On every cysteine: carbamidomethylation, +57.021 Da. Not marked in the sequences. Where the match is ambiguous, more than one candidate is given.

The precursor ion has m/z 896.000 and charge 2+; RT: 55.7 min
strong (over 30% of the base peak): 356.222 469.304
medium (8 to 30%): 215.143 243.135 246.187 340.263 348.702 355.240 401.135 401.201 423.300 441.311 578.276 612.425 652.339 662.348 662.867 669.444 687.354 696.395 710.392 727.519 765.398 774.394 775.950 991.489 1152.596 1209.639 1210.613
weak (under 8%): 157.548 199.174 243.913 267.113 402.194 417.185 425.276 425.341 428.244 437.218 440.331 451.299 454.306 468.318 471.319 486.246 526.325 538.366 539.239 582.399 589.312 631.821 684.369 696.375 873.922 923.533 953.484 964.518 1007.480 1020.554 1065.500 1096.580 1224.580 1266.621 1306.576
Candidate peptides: {"E[Methyl]VLILGGGDGGILHEAVK": 0.40}
Ion assignments: b3 (356.222); b4 (469.304); b2 (243.135); a4 (441.311); y13 (1209.639); y6 (696.395); int(LIL) (340.263); y12 (1152.596); y4-H2O (428.244); y9 (923.533); int(HEAV) (437.218); y10-H2O (1020.554); b4-H2O (451.299); b11-H2O (964.518)

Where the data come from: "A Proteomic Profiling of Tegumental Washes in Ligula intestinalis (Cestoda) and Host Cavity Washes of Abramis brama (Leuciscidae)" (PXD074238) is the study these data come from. Sample details: extract: PBS wash with protease inhibitors. Proteins were cut into peptides with trypsin. Measurements were performed with timsTOF Pro as the instrument.